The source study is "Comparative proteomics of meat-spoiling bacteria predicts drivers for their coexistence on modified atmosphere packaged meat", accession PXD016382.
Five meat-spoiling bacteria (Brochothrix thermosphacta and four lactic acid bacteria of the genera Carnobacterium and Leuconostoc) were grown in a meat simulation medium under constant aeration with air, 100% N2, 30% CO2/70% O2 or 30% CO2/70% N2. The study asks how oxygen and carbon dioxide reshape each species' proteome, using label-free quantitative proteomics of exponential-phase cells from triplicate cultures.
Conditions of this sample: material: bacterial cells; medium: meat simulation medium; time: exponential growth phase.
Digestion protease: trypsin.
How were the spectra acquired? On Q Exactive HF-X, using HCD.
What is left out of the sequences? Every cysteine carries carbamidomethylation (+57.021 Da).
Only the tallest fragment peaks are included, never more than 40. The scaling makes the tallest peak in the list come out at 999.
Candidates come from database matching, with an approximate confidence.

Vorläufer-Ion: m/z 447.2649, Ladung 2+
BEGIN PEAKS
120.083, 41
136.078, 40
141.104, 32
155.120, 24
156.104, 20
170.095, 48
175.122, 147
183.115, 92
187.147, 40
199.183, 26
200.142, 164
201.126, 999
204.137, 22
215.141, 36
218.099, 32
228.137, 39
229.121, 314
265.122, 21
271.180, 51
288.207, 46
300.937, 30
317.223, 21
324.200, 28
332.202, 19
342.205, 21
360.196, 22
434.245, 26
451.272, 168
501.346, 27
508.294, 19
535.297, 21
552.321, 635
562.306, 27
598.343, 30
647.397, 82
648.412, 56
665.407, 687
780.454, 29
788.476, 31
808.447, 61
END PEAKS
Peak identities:
175.12	y1
288.21	y2
451.27	y3
552.32	y4
665.41	y5
229.12	b2
342.21	b3
271.18	y2-NH3
434.25	y3-NH3
535.30	y4-NH3
647.40	y5-H2O
324.20	y5-H2O++
201.13	a2
187.15	int(LT-CO)
215.14	int(LT)
265.12	int(TY)
136.08	Imm-Y
Sequence: N(deam)LLTYLR (98%)
PTMs: deamidation on N1; Chemical formula: C41H68N10O12; Precursor mass error: +15.0 ppm; Matched intensity: 79%; Organism: Brochothrix thermosphacta